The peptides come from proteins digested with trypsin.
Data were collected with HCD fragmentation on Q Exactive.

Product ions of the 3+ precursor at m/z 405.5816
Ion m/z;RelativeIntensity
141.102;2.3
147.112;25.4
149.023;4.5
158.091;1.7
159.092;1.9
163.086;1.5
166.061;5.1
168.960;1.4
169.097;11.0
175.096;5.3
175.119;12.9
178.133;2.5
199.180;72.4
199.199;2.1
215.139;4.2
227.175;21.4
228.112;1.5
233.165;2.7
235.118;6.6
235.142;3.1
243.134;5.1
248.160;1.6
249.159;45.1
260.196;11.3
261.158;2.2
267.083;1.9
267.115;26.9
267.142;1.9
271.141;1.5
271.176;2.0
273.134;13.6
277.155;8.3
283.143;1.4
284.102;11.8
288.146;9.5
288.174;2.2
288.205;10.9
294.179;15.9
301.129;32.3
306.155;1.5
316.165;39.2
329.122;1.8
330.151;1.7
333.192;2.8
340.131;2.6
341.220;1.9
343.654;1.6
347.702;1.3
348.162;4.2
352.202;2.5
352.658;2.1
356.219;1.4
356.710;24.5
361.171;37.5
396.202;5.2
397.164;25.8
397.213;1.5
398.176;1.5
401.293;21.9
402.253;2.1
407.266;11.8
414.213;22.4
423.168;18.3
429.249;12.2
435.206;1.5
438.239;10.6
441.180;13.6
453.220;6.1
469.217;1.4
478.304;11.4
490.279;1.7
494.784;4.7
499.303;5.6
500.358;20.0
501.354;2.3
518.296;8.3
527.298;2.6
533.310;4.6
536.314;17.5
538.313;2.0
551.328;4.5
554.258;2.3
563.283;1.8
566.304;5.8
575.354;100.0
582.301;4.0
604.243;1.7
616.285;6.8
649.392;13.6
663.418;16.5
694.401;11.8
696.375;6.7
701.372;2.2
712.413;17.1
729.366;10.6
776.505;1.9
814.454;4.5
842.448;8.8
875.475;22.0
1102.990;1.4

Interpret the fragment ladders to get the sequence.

The precursor at m/z 405.5816, charge 3+, has a neutral mass of 1213.723 Da.

y series from the C-terminal end, starting value H2O + H+ (19.018):
y1 147.112: +128.094 = K
y2 260.196: +113.084 = L/I
y3 407.266: +147.070 = F
y4 478.304: +71.038 = A
y5 575.354: +97.050 = P
y6 712.413: +137.059 = H
y7 875.475: +163.062 = Y
From the last y ion to the whole peptide (MH+): 339.26 = an unassigned stretch

These steps get as far as [339.26]YHPAFLK, leaving the gaps open. L stands for leucine or isoleucine, which have the same mass.

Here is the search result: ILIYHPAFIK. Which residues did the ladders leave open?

Gap 339.26 -> ILI (339.252)
Whole peptide: calculated 1213.722 Da, measured 1213.723.

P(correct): 99%
Assigned peaks: 147.11 is y1 | 199.18 is a2 | 227.18 is b2 | 260.20 is y2 | 306.16 is int HPA | 316.17 is int PAF | 356.71 is y6^2 | 407.27 is y3 | 414.21 is int IYH | 429.25 is int PAFI | 438.24 is y7^2 | 453.22 is int HPAF | 469.22 is int YHPA | 478.30 is y4 | 494.78 is y8^2 | 527.30 is int LIYH | 551.33 is y9^2 | 575.35 is y5 | 712.41 is y6 | 875.48 is y7